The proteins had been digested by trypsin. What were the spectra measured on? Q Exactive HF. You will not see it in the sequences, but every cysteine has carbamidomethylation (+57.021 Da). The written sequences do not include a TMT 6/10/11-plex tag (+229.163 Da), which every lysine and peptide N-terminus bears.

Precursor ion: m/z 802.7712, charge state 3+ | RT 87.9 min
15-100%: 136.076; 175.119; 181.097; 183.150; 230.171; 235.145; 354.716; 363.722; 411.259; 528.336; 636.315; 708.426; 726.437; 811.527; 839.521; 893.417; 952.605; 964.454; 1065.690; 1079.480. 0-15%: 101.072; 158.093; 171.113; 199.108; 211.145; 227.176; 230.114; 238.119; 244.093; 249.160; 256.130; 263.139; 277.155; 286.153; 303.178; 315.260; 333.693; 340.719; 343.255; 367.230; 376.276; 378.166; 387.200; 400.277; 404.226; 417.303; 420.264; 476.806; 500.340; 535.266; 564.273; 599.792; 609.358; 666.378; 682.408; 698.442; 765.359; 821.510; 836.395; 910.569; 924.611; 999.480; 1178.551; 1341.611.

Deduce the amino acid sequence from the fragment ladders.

Neutral precursor mass: 2405.292 Da, from m/z 802.7712 at charge 3+.

For the y series, read from the C-terminus and start from water plus a proton (19.018):
y1 175.119: +156.101 = R
y2 303.178: +128.059 = Q
y3 404.226: +101.048 = T
y4 535.266: +131.040 = M
y5 636.315: +101.049 = T
y6 765.359: +129.044 = E
y7 836.395: +71.036 = A
y8 893.417: +57.022 = G
y9 964.454: +71.037 = A
y10 1079.480: +115.026 = D
y11 1178.551: +99.071 = V
y12 1341.611: +163.060 = Y
Last y ion to MH+: 1064.69 = an unresolved gap

Beginning at a proton (1.007), read the b ions from the N-terminus:
b1 343.255: +342.248 = L/I with the terminal +229.16
b2 400.277: +57.022 = G
b3 528.336: +128.059 = Q
b5 726.437: +198.101 = a gap (could be P + T, in either order)
b6 839.521: +113.084 = L/I
b7 952.605: +113.084 = L/I
b8 1065.690: +113.085 = L/I

Putting the steps together: LGQ[gap 198.101]LLLYVDAGAETMTQR. This is not a full sequence. Leu and Ile weigh the same, so both are written L.

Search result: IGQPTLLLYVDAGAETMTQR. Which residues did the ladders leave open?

- PT: calculated 198.100, observed 198.101
Calculated mass 2405.283 Da; observed 2405.292 Da.

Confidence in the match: secure, 99%
Explained peaks: 101.072 is immonium Q; 136.076 is immonium Y; 158.093 is y(1)-NH3; 171.113 is internal PT-CO; 175.119 is y(1); 181.097 is internal PT-H2O; 199.108 is internal PT; 227.176 is internal LL; 230.114 is internal TQ; 230.171 is cleaved tag; 235.145 is internal YV-CO; 244.093 is internal DAG; 249.160 is internal LY-CO; 263.139 is internal YV; 277.155 is internal LY; 286.153 is y(2)-NH3; 303.178 is y(2); 315.260 is a(1); 343.255 is b(1); 378.166 is internal YVD; 387.200 is y(3)-NH3; 400.277 is b(2); 404.226 is y(3); 500.340 is a(3); 528.336 is b(3); 535.266 is y(4); 636.315 is y(5); 698.442 is a(5); 708.426 is b(5)-H2O; 726.437 is b(5); 765.359 is y(6); 811.527 is a(6); 821.510 is b(6)-H2O; 836.395 is y(7); 839.521 is b(6); 893.417 is y(8); 924.611 is a(7); 952.605 is b(7); 964.454 is y(9); 1065.690 is b(8); 1079.480 is y(10); 1178.551 is y(11); 1341.611 is y(12)